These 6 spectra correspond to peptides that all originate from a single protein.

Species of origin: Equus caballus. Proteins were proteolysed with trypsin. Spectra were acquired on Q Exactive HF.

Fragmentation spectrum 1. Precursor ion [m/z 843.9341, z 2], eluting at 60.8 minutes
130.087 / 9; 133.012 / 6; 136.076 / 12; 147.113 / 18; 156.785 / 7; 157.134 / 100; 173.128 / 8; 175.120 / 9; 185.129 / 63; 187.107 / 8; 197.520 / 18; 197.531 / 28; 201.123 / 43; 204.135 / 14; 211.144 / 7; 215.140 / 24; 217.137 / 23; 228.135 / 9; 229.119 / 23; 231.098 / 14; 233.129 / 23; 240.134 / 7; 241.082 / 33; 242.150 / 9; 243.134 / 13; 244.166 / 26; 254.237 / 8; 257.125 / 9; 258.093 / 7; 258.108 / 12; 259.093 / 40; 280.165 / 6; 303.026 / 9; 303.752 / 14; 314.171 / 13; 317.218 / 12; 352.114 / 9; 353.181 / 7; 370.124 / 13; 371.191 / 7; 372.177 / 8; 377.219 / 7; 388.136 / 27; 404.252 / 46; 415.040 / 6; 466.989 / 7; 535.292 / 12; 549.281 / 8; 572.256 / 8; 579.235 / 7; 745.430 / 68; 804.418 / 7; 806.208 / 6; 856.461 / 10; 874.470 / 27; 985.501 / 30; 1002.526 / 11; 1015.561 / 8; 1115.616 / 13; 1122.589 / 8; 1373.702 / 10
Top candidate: ALEEEIQEPLMSLGK - almost certain
Fragment ions: 147.113 = y1; 204.135 = y2; 317.218 = y3; 404.252 = y4; 535.292 = y5; 745.430 = y7; 874.470 = y8; 1002.526 = y9; 1115.616 = y10; 1373.702 = y12; 185.129 = b2; 314.171 = b3; 572.256 = b5; 130.087 = y1-NH3; 187.107 = y2-NH3; 856.461 = y8-H2O; 985.501 = y9-NH3; 157.134 = a2; 173.128 = internal SL-CO; 201.123 = internal SL; 211.144 = internal PL; 215.140 = internal LE-CO; 231.098 = internal EE-CO; 241.082 = internal EE-H2O; 242.150 = internal IQ; 243.134 = internal LE; 258.108 = internal QE; 259.093 = internal EE; 353.181 = internal EIQ-H2O; 370.124 = internal EEE-H2O; 371.191 = internal EIQ; 372.177 = internal LEE; 388.136 = internal EEE

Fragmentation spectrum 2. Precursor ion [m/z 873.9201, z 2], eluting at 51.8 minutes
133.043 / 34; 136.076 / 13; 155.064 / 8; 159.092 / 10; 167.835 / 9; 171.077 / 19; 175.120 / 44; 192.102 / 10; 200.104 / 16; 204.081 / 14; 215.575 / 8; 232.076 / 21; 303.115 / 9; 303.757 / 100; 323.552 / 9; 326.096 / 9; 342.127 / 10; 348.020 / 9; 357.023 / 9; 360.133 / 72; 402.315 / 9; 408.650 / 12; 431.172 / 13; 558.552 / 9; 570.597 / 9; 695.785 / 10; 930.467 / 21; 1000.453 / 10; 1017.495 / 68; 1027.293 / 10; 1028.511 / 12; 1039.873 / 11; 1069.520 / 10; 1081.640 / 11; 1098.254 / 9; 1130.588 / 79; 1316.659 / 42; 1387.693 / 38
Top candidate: C(cam)AQAWLSNQAAELER - almost certain
Fragment ions: 175.120 = y1; 930.467 = y8; 1017.495 = y9; 1130.588 = y10; 1316.659 = y11; 1387.693 = y12; 232.076 = b2; 360.133 = b3; 431.172 = b4; 1000.453 = y9-NH3; 342.127 = b3-H2O; 133.043 = a1; 204.081 = a2; 200.104 = internal AQ; 159.092 = Imm-W

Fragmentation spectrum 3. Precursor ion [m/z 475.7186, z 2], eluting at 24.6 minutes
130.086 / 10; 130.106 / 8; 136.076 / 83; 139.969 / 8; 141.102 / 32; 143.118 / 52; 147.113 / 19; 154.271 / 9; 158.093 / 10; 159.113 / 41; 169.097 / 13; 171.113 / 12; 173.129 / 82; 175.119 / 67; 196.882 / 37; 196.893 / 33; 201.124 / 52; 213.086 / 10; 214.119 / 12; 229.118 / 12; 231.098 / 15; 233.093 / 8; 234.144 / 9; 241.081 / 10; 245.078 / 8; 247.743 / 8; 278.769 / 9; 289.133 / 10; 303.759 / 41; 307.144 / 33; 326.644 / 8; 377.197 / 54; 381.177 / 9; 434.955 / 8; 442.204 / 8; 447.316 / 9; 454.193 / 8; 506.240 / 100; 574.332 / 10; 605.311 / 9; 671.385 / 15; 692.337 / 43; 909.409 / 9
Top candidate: EESVEAMR - almost certain
Fragment ions: 175.119 = y1; 377.197 = y3; 506.240 = y4; 605.311 = y5; 692.337 = y6; 158.093 = y1-NH3; 289.133 = y2-NH3; 241.081 = b2-H2O; 231.098 = a2

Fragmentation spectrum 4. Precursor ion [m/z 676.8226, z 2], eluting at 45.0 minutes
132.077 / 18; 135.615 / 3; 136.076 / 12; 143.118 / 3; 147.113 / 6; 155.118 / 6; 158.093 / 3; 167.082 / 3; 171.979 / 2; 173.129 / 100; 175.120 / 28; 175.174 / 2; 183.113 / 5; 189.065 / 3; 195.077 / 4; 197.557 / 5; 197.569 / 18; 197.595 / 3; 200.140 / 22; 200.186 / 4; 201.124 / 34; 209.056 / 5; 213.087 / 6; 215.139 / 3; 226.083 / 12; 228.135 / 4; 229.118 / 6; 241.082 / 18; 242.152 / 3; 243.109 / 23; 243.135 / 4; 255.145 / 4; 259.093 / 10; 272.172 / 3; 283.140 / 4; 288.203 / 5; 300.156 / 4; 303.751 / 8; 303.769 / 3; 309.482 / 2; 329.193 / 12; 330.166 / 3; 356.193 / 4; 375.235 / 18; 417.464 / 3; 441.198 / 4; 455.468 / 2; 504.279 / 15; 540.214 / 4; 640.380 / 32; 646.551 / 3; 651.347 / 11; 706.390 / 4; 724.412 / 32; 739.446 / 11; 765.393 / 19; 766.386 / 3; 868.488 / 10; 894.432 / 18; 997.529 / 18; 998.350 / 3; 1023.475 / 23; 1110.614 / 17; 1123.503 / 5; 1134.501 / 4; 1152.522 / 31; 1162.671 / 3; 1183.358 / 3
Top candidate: SLEEENFESLR - almost certain
Fragment ions: 175.120 = y1; 288.203 = y2; 375.235 = y3; 504.279 = y4; 651.347 = y5; 765.393 = y6; 894.432 = y7; 1023.475 = y8; 1152.522 = y9; 201.124 = b2; 330.166 = b3; 158.093 = y1-NH3; 1134.501 = y9-H2O; 183.113 = b2-H2O; 441.198 = b4-H2O; 173.129 = a2; 215.139 = internal LE-CO; 241.082 = internal EE-H2O; 243.135 = internal LE; 259.093 = internal EE
Probably mixed in: NQLEEVPSALPR, charge 2, m/z 676.86; its peaks: 243.109 = b2; 272.172 = y2; 356.193 = b3; 640.380 = y6; 739.446 = y7; 868.488 = y8; 997.529 = y9; 1110.614 = y10

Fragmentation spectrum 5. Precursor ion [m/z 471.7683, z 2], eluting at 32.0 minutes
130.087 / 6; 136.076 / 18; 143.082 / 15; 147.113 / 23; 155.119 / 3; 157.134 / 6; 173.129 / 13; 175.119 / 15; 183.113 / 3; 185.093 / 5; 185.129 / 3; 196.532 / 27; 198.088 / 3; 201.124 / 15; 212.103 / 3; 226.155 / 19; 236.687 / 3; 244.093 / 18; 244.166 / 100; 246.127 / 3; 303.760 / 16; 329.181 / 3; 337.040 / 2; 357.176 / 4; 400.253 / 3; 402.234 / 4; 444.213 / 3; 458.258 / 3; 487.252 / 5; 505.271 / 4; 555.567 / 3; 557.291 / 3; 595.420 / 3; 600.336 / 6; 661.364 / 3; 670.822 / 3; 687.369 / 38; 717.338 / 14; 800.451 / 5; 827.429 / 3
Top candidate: AALSLQDPK - almost certain
Fragment ions: 147.113 = y1; 244.166 = y2; 487.252 = y4; 600.336 = y5; 687.369 = y6; 800.451 = y7; 143.082 = b2; 130.087 = y1-NH3; 226.155 = y2-H2O; 157.134 = internal AL-CO; 173.129 = internal LS-CO; 183.113 = internal LS-H2O; 185.129 = internal AL; 201.124 = internal LS; 244.093 = internal QD; 329.181 = internal SLQ; 357.176 = internal LQD; 444.213 = internal SLQD

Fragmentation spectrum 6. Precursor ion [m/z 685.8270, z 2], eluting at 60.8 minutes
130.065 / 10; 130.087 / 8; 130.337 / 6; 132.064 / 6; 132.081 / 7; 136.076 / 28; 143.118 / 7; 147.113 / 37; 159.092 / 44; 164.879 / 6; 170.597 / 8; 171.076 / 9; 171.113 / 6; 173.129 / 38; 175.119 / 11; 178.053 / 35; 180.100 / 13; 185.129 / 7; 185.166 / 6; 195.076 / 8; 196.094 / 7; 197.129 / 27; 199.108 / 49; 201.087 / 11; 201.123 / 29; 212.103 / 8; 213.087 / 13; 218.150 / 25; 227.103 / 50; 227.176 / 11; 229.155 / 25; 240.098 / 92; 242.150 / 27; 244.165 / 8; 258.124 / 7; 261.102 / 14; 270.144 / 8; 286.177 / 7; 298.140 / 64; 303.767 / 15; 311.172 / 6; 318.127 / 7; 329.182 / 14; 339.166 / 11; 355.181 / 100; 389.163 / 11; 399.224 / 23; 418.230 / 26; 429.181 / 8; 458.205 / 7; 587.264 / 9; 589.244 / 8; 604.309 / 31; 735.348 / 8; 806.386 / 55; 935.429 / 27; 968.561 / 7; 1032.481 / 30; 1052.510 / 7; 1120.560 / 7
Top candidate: (pyro)-QQVPEAMWAEAK - almost certain
Fragment ions: 147.113 = y1; 218.150 = y2; 418.230 = y4; 604.309 = y5; 735.348 = y6; 806.386 = y7; 935.429 = y8; 1032.481 = y9; 240.098 = b2; 339.166 = b3; 130.087 = y1-NH3; 201.123 = y2-NH3; 329.182 = y3-H2O; 212.103 = a2; 311.172 = a3; 298.140 = internal PEA; 389.163 = internal AMW; 429.181 = internal PEAM; 458.205 = internal WAEA; 159.092 = Imm-W

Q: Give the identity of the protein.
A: Nestin (NES, F6YXF3).